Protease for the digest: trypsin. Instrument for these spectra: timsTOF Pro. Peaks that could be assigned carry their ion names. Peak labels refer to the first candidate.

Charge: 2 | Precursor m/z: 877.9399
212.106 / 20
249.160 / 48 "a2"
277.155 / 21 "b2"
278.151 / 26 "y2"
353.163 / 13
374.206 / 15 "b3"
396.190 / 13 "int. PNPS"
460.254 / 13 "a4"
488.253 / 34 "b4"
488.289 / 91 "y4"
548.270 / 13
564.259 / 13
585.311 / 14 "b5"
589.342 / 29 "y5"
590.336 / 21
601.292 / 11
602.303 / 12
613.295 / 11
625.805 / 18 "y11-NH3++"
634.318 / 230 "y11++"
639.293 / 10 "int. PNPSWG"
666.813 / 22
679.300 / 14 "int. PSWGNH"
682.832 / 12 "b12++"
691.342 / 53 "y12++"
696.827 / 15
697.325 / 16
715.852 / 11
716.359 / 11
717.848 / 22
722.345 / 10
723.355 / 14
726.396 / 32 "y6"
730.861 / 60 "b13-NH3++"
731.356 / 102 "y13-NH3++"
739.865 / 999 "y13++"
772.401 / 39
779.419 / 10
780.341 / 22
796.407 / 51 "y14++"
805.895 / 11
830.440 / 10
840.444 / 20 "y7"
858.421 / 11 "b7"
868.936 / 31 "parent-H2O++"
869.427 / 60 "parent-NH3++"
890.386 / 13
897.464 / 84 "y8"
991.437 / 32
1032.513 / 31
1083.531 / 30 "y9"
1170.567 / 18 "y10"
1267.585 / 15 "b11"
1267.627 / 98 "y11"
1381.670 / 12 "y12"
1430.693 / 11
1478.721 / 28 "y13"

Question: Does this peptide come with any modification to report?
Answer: No, nothing to report.

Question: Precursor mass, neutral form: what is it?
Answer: Result 1753.865 Da; calc: (m/z − 1.00728) × 2.

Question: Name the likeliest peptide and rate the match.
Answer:
1) YLPNPSWGNHTPIMK, 0.99

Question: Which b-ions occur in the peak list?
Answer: b2, b3, b4, b5, b7, b11 and b12.

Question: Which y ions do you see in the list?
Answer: y2, y4, y5, y6, y7, y8, y9, y10, y11, y12, y13 and y14.

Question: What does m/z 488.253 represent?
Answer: The ion b4 gives the peak at m/z 488.253; it corresponds to the first 4 residues (YLPN), charge 1+.

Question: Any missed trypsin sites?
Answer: Count: 0.